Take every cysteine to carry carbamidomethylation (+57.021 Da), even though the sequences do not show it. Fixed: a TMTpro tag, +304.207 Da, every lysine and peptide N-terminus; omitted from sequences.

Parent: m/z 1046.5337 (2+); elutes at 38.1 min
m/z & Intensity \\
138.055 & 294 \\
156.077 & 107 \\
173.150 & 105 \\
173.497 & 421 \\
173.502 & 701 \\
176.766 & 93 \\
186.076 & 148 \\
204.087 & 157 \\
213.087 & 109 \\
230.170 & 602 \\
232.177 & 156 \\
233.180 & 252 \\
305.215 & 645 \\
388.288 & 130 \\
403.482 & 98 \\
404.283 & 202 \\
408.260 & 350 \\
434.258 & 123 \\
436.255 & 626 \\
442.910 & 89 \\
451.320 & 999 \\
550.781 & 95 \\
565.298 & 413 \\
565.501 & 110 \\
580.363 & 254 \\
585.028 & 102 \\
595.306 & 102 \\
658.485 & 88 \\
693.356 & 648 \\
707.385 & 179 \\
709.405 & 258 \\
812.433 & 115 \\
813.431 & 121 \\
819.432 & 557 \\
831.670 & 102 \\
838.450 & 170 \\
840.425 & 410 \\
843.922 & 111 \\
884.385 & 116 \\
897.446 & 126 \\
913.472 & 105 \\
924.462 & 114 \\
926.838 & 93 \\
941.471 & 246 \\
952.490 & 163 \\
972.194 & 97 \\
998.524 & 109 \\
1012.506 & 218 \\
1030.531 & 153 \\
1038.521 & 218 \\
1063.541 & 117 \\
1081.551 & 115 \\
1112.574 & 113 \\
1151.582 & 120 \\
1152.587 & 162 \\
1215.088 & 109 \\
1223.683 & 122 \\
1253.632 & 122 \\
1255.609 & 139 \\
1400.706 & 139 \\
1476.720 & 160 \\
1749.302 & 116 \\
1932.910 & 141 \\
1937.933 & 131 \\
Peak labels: y1 at 451.32, y2 at 580.36, y3 at 709.41, y4 at 838.45, y5 at 952.49, y7 at 1151.58, b1 at 436.26, b2 at 565.30, b3 at 693.36, b4 at 840.43, b5 at 941.47, b6 at 1012.51, a1 at 408.26, a4 at 812.43, a5 at 913.47, whole tag at 305.22, a4 iso1 at 813.43, y7 iso1 at 1152.59
Shortlist:
* MEQFTAQNEEEK (very strong, 99%)
Chemical formula: C77[13C]14H144N18[15N]4O31S | Measured neutral mass: 2091.053 Da

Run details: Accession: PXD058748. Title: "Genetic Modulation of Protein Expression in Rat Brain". The sample analysed here came from Rattus norvegicus. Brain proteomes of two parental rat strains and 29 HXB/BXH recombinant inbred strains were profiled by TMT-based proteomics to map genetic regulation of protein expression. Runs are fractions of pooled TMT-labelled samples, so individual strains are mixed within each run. Sample details: material: whole brain. The proteins were cleaved with trypsin. Which instrument and fragmentation? Orbitrap Fusion and HCD.